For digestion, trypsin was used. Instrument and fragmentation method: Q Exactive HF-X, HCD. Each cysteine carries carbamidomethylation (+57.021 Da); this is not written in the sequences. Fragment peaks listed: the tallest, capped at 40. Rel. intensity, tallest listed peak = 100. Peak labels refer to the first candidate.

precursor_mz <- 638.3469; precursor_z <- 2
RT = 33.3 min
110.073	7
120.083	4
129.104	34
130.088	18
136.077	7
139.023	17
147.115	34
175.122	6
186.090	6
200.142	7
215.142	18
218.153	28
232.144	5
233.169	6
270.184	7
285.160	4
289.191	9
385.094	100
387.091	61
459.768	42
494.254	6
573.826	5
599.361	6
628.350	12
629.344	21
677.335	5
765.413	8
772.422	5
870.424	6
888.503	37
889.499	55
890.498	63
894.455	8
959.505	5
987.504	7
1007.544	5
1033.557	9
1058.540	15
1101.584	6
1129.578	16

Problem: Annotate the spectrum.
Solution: y1 +K at 147.115, y2 +A at 218.153, y3 +A at 289.191, y6 +PNV at 599.361, y8^2 +YR at 459.768, y9 +D at 1033.557, y10^2 +L at 573.826, b5 at 677.335, b8 +PNV at 987.504, b8^2 at 494.254, b9 +A at 1058.540, b10 +A at 1129.578, y1-H2O at 129.104, y1-NH3 at 130.088, y2-H2O at 200.142, b7-H2O at 870.424, a2 at 215.142, a8 at 959.505, a10 at 1101.584, prec-H2O^2 at 629.344, internal NVA at 285.160, imm(Y) at 136.077

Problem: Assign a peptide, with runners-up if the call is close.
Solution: {"ELDYRPNVAAK": "99%"}

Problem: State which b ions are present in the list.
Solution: b5, b8, b9 and b10.

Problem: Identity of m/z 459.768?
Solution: m/z 459.768 is identified as y8^2, representing the last 8 residues (YRPNVAAK), charge 2+.